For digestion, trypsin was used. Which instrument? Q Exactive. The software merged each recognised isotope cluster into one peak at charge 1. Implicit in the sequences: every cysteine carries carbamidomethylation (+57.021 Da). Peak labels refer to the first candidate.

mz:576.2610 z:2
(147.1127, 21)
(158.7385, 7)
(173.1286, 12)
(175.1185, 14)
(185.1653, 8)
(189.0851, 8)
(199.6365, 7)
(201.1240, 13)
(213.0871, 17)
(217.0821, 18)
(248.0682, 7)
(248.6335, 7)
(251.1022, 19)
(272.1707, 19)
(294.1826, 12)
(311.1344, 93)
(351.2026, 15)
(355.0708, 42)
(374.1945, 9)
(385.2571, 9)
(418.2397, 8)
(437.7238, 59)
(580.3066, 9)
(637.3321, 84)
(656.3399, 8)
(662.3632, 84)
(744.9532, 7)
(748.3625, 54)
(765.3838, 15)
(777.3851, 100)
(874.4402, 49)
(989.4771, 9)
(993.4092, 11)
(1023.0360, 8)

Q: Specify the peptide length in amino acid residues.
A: Number of residues: 12.

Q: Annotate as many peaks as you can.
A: y1 (147.1127); y2 (294.1826); y3 (351.2026); y8-18^2+ (374.1945); y6 (580.3066); y7 (637.3321); y8-17 (748.3625); y8 (765.3838)

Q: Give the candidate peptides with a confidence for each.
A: {"[Gln->pyro-Glu]-QSGMQGGTAGFK": "very strong"}

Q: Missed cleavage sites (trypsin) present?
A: No missed sites.

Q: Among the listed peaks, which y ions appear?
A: y1, y2, y3, y6, y7 and y8.